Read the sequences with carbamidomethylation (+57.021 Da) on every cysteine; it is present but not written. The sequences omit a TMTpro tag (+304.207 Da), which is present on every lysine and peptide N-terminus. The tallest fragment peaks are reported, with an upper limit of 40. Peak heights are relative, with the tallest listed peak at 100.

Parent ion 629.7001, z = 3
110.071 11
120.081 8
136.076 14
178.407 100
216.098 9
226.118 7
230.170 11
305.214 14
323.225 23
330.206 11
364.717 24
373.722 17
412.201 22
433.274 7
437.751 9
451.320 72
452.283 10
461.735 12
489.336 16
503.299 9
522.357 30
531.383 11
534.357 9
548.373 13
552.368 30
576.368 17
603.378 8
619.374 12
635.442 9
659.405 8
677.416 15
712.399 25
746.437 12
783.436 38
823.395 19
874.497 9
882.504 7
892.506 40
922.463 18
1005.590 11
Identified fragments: {"451.320": "y_1 +K", "552.368": "y_2 +T", "712.399": "y_3 +C", "783.436": "y_4 +A", "882.504": "y_5 +V", "489.336": "b_2 +AL", "576.368": "b_3 +S", "677.416": "b_4 +T", "892.506": "b_6 +SQ", "1005.590": "b_7 +L", "534.357": "y_2-H2O", "659.405": "b_4-H2O", "746.437": "b_5-H2O", "874.497": "b_6-H2O", "548.373": "a_3", "216.098": "int. SQ", "305.214": "whole tag"}
Sequences that fit:
1) ALSTSQLVACTK (99%)
PTMs: only the fixed ones
Calculated mass: 1886.0792 Da
Mass error: -0.4 ppm
Observed mass: 1886.078 Da
Termini: one end was not made by the enzyme

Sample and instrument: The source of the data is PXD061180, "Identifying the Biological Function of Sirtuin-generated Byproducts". The sample was sourced from Homo sapiens. Experimental condition: strain: HCT116; material: cell lysate; extract: soluble fraction after 48-58 °C heat gradient; multiplexed treatments: water control, O-acetyl-ADP-ribose, ADP-ribose, nicotinamide, NAD, AMP (1 mM each). For digestion, trypsin was used. Mass spectrometer: Orbitrap Fusion Lumos. Fragmentation method: HCD.